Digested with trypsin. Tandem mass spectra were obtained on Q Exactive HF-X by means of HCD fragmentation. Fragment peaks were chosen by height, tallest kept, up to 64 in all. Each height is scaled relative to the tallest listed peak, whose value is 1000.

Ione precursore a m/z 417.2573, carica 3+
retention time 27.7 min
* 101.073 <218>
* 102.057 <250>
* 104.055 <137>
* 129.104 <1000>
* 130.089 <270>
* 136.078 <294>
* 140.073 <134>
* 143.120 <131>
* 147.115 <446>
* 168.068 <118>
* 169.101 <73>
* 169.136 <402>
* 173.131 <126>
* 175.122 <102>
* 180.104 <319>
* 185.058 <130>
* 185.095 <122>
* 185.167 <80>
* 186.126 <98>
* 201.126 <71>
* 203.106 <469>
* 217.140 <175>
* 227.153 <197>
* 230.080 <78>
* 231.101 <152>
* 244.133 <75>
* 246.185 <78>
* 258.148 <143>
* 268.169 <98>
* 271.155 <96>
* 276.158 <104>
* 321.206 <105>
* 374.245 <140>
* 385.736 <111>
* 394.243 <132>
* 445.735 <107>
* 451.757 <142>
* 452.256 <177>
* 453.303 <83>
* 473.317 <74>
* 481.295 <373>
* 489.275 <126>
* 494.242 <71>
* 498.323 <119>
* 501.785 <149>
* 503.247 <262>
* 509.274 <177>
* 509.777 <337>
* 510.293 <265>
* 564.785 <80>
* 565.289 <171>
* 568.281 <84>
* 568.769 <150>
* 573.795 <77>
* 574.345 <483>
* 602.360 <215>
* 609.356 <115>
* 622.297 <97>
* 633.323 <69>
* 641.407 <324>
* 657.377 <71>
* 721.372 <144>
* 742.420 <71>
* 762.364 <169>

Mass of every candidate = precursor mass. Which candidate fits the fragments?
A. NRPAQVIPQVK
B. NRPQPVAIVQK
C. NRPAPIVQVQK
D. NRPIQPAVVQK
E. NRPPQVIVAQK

D, peptide NRPIQPAVVQK. Match counts for b and y ions: 5 for A, 4 for B, 4 for C, 8 for D and 3 for E.

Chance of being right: 0.99
Identified fragments: 147.115 = y1 +K; 374.245 = y3 +VQ; 473.317 = y4 +V; 641.407 = y6 +PA; 321.206 = y6²⁺; 271.155 = b2 +NR; 481.295 = b4 +PI; 609.356 = b5 +Q; 129.104 = y1-H2O; 130.089 = y1-NH3; 258.148 = y2-NH3; 453.303 = a4; 268.169 = internal PAV; 101.073 = imm. Q